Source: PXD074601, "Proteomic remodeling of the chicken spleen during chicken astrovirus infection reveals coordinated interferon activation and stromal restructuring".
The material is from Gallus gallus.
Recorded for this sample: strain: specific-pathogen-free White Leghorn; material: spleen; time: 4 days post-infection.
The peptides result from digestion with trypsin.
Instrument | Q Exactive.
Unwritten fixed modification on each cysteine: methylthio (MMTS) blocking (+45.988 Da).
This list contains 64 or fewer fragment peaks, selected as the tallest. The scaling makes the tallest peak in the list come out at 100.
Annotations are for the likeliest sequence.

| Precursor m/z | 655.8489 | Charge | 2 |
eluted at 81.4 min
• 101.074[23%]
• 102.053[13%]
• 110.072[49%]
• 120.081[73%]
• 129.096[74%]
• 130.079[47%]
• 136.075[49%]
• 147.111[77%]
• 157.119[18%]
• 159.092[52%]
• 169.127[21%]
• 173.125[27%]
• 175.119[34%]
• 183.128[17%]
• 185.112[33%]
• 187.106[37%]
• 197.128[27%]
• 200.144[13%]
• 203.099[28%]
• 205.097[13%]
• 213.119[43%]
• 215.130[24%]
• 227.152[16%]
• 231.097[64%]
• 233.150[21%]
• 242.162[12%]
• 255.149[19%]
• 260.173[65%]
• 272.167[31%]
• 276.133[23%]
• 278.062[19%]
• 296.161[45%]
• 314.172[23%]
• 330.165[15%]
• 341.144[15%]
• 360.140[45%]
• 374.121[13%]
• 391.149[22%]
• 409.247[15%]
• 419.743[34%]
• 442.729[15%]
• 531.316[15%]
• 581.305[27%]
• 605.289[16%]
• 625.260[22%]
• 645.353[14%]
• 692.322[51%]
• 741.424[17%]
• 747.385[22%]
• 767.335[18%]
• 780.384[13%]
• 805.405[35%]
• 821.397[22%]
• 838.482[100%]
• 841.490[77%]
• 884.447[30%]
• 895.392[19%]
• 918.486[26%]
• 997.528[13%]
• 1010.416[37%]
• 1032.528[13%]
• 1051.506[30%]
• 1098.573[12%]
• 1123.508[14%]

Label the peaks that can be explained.
147.111: y1 +K | 531.316: y5 | 747.385: y7 +TD | 884.447: y8 +H | 442.729: y8^2 | 997.528: y9 +L | 1098.573: y10 +T | 314.172: b3 +[+42.0106]-AVT | 780.384: b7 | 1051.506: b10 +VGD | 296.161: b3-H2O | 409.247: b4-H2O | 918.486: b9-H2O | 110.072: imm(H)

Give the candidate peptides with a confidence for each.
1) [+42.0106]-AVTLHTDVGDIK: 99%

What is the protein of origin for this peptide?
Peptidyl-prolyl cis-trans isomerase-like 3 (PPIL3, Q5ZLV2), residues 2 to 13.

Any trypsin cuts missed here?
Zero missed sites.